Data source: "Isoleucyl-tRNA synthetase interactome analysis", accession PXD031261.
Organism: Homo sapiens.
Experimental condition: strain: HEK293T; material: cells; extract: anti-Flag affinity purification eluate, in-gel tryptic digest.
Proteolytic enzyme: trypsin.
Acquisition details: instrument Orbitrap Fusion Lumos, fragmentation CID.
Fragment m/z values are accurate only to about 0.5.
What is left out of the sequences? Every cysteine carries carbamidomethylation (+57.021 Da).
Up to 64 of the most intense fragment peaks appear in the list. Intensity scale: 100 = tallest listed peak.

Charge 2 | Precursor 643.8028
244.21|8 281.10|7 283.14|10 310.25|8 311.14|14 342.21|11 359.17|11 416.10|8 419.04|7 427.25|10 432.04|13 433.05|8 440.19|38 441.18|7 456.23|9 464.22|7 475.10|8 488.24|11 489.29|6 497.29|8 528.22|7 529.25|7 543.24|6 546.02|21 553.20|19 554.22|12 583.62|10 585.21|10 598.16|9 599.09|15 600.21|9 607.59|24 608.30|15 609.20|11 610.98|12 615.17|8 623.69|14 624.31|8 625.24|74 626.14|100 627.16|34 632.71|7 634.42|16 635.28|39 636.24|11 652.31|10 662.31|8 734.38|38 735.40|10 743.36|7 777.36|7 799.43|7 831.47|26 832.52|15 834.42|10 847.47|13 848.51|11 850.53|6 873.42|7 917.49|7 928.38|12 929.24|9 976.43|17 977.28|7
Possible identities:
* M(diox)FEIVFEDPK (0.90)
PTMs: dioxidation on M1
Molecular formula: C59H87N11O19S
Precursor mass error: +0.8 ppm
Share of listed intensity explained: 32%
Bond coverage: 7 of 9
Source protein: Bifunctional glutamate/proline--tRNA ligase (EPRS1, P07814)
Protein positions: 1251-1260
Measured neutral mass: 1285.591 Da
Matched peaks:
244.21|8(y2) 281.10|7(?) 283.14|10(a2) 310.25|8(?) 311.14|14(b2) 342.21|11(?) 359.17|11(y3) 416.10|8(?) 419.04|7(?) 427.25|10(?) 432.04|13(?) 433.05|8(?) 440.19|38(b3) 441.18|7(b3 isotope) 456.23|9(?) 464.22|7(?) 475.10|8(?) 488.24|11(y4) 489.29|6(?) 497.29|8(?) 528.22|7(?) 529.25|7(?) 543.24|6(?) 546.02|21(?) 553.20|19(b4) 554.22|12(?) 583.62|10(?) 585.21|10(?) 598.16|9(?) 599.09|15(?) 600.21|9(?) 607.59|24(?) 608.30|15(?) 609.20|11(?) 610.98|12(?) 615.17|8(?) 623.69|14(?) 624.31|8(a5) 625.24|74(?) 626.14|100(?) 627.16|34(?) 632.71|7(?) 634.42|16(?) 635.28|39(y5) 636.24|11(y5 isotope) 652.31|10(b5) 662.31|8(?) 734.38|38(y6) 735.40|10(y6 isotope) 743.36|7(?) 777.36|7(?) 799.43|7(b6) 831.47|26(?) 832.52|15(?) 834.42|10(?) 847.47|13(y7) 848.51|11(?) 850.53|6(?) 873.42|7(?) 917.49|7(?) 928.38|12(b7) 929.24|9(b7 isotope) 976.43|17(y8) 977.28|7(y8 isotope)